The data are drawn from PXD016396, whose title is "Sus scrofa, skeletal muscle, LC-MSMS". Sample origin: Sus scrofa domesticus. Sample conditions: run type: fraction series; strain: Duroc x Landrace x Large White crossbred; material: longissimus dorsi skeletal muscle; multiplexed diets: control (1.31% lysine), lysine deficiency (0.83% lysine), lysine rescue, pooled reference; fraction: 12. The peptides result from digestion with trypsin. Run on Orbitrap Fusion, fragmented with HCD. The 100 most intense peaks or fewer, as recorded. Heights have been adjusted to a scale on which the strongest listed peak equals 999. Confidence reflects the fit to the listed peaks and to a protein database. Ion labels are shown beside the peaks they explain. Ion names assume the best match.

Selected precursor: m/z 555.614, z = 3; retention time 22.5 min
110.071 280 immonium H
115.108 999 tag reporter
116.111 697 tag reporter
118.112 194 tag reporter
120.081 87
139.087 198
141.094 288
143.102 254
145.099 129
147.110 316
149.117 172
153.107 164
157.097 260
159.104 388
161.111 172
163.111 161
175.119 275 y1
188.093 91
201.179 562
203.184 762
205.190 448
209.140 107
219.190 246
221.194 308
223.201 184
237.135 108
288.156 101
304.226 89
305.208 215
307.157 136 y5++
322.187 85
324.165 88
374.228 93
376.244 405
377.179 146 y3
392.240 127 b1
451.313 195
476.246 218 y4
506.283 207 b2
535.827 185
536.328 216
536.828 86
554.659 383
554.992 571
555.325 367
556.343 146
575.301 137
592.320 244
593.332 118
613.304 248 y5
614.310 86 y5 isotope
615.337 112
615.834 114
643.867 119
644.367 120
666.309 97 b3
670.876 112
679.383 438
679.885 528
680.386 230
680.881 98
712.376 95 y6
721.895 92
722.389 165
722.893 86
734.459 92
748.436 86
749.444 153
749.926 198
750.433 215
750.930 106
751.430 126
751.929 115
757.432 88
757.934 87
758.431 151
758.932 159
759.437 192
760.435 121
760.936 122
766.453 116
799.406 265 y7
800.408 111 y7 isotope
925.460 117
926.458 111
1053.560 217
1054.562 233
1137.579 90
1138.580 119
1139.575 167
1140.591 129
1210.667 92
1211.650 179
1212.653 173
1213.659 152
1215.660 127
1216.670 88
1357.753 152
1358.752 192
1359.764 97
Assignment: [+304.2054]-SNC[+57.0215]TVSVHVSDR
Match confidence: probable, 90%
Mods: an iTRAQ 8-plex tag on the N-terminus and carbamidomethylation on C3
Elemental formula: C60[13C]7H113N22[15N]O24S
Calculated monoisotopic mass: 1663.8255 Da
Backbone bonds with an ion: 9 of 11
Protein: Titin (A0A480SN35)
Location: 2193-2204
Species: Sus scrofa
Measured neutral mass: 1663.820 Da